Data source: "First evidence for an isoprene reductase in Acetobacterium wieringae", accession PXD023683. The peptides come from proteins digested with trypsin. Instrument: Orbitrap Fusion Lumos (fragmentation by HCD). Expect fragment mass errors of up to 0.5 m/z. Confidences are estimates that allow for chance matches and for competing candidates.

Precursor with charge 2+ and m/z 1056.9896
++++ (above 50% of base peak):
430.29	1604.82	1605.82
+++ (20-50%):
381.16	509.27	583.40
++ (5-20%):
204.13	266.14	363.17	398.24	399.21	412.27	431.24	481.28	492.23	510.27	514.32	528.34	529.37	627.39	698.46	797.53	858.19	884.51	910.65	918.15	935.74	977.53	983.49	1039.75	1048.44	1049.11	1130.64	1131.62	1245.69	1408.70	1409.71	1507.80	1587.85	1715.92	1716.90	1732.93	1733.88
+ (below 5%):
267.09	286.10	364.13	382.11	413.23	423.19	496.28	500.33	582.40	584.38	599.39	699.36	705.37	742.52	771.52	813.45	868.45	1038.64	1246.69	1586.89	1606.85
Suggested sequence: NEHQPVYDFVADDGITHR (99%)
Modified residues: none
Monoisotopic mass: 2111.9661 Da
Observed mass: 2111.965 Da
Peak annotations: 363.17 [b3-H2O], 381.16 [b3], 382.11 [b3 iso1], 481.28 [a4], 492.23 [b4-NH3], 509.27 [b4], 510.27 [b4 iso1], 583.40 [y5], 584.38 [y5 iso1], 698.46 [y6], 699.36 [y6 iso1], 705.37 [b6], 813.45 [y7], 858.19 [y15-H2O(2+)], 868.45 [b7], 884.51 [y8], 935.74 [y16(2+)], 1130.64 [y10], 1131.62 [y10 iso1], 1245.69 [y11], 1246.69 [y11 iso1], 1408.70 [y12], 1409.71 [y12 iso1], 1507.80 [y13], 1586.89 [y14-H2O], 1604.82 [y14], 1605.82 [y14 iso1], 1715.92 [y15-NH3], 1716.90 [y15-NH3 iso1], 1732.93 [y15], 1733.88 [y15 iso1]